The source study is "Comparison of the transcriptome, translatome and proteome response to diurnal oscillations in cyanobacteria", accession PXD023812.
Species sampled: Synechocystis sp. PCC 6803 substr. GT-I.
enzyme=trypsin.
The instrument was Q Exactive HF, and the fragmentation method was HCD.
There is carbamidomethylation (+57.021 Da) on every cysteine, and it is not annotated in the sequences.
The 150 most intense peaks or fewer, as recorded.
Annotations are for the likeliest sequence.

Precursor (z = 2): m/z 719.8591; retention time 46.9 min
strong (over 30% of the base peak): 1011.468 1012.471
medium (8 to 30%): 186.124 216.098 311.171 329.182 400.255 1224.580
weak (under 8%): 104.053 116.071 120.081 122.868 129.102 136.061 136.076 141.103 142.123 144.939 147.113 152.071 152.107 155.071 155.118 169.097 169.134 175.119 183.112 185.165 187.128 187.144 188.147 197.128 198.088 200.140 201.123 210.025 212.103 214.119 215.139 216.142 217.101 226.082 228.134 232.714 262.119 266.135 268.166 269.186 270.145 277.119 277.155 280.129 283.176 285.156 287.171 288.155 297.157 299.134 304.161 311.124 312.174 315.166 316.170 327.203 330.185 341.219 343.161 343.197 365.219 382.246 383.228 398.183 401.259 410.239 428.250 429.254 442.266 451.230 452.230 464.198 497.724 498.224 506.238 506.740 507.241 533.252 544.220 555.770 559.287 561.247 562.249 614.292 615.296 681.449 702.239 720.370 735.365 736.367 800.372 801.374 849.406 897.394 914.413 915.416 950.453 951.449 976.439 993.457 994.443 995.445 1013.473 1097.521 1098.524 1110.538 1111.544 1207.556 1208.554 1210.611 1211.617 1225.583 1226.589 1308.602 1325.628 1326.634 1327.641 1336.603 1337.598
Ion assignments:
- y1 +R, 175.12
- y2 +E, 304.16
- y3 +F, 451.23
- y4 +Y, 614.29
- y5 +W, 800.37
- y6 +N, 914.41
- y7 +P, 1011.47
- y7++, 506.24
- y8 +V, 1110.54
- y8++, 555.77
- y9 +N, 1224.58
- y10 +T, 1325.63
- b2 +IT, 215.14
- b3 +N, 329.18
- b4 +V, 428.25
- y6-NH3, 897.39
- y7-H2O, 993.46
- y7-NH3, 994.44
- y7-NH3++, 497.72
- y9-NH3, 1207.56
- y10-NH3, 1308.60
- b2-H2O, 197.13
- b3-H2O, 311.17
- b4-H2O, 410.24
- a2, 187.14
- a4, 400.26
- internal NV-CO, 186.12
- internal TN-H2O, 198.09
- internal PN, 212.10
- internal NV, 214.12
- internal TN, 216.10
- internal FE, 277.12
- internal TNV-H2O, 297.16
- internal TNV, 315.17
- internal PNW, 398.18
- internal PNWY, 561.25
- immonium F, 120.08
- immonium Y, 136.08
- internal NV-CO iso1, 187.13
- a2 iso1, 188.15
- b2 iso1, 216.14
- internal TN iso1, 217.10
- b3-H2O iso1, 312.17
- internal TNV iso1, 316.17
- b3 iso1, 330.19
- a4 iso1, 401.26
- b4 iso1, 429.25
- y3 iso1, 452.23
- y7-NH3++ iso1, 498.22
- y7++ iso1, 506.74
- y7++ iso2, 507.24
- internal PNWY iso1, 562.25
- y4 iso1, 615.30
- y5 iso1, 801.37
- y6 iso1, 915.42
- y7-NH3 iso1, 995.45
- y7 iso1, 1012.47
- y7 iso2, 1013.47
- y8 iso1, 1111.54
- y9-NH3 iso1, 1208.55
- y9 iso1, 1225.58
- y9 iso2, 1226.59
- y10 iso1, 1326.63
- y10 iso2, 1327.64
First choice: ITNVPNWYFER
Estimated confidence: 0.99
Next best: none close
Mods: none
Calculated monoisotopic mass: 1437.7041 Da
Precursor mass error: -0.3 ppm
Share of listed intensity explained: 89%
Bonds covered: 10 of 10
From protein: Uncharacterized protein sll0944 (sll0944, P77971)
Organism: Synechocystis sp.
Observed mass: 1437.704 Da